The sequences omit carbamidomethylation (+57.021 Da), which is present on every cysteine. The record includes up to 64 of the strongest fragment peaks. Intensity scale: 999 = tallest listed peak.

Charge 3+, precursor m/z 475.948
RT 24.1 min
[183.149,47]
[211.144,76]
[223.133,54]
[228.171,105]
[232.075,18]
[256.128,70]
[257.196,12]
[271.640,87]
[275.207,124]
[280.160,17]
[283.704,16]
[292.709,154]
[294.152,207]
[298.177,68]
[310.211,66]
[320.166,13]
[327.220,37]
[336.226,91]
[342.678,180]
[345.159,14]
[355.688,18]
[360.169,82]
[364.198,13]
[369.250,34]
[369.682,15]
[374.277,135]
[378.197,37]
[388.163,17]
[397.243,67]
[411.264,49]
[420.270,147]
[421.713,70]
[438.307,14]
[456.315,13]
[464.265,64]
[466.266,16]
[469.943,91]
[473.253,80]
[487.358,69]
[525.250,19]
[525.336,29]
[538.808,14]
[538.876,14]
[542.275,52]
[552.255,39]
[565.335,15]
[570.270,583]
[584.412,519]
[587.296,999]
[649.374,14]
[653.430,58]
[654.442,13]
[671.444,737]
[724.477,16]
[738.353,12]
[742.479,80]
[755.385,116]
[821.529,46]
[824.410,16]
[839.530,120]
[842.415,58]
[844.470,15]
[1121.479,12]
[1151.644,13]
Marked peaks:
  275.207 y_2+ +KK
  374.277 y_3+ +V
  487.358 y_4+ +I
  584.412 y_5+ +P
  292.709 y_5++
  671.444 y_6+ +S
  336.226 y_6++
  742.479 y_7+ +A
  839.530 y_8+ +P
  420.270 y_8++
  649.374 y_12++
  360.169 b_3+ +KAC
  473.253 b_4+ +L
  587.296 b_5+ +N
  294.152 b_5++
  342.678 b_6++ +P
  755.385 b_7+ +A
  378.197 b_7++
  842.415 b_8+ +S
  421.713 b_8++
  257.196 y_2-H2O+
  653.430 y_6-H2O+
  327.220 y_6-H2O++
  724.477 y_7-H2O+
  821.529 y_8-H2O+
  411.264 y_8-H2O++
  570.270 b_5-NH3+
  738.353 b_7-NH3+
  369.682 b_7-NH3++
  824.410 b_8-H2O+
  469.943 precursor-H2O+++
  183.149 PI-CO internal
  211.144 PI internal
  228.171 VK internal
  232.075 AC internal
  256.128 PAS internal
  298.177 SPI internal
  310.211 PIV internal
  345.159 ACL internal
  388.163 CLN internal
  397.243 SPIV internal
  438.307 PIVK internal
  466.266 PASPI internal
  565.335 PASPIV internal
Candidate: KACLNPASPIVKK, probability 99%
Modified residues: only the fixed ones | Monoisotopic mass: 1424.8174 Da | Intensity explained: 91% | Cleavages seen: 10 of 12 | Protein match: Growth-regulated alpha protein (CXCL1, P09341) | Position in protein: 83-95 | Species: Homo sapiens | Precursor neutral mass: 1424.822 Da

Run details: The sample derives from Homo sapiens. Sample details: material: exosomes (extracellular vesicles) from AML blasts; clinical group: acute myeloid leukemia; method: LC-MS/MS, Q Exactive. The digest was prepared with trypsin. Fragmentation | HCD.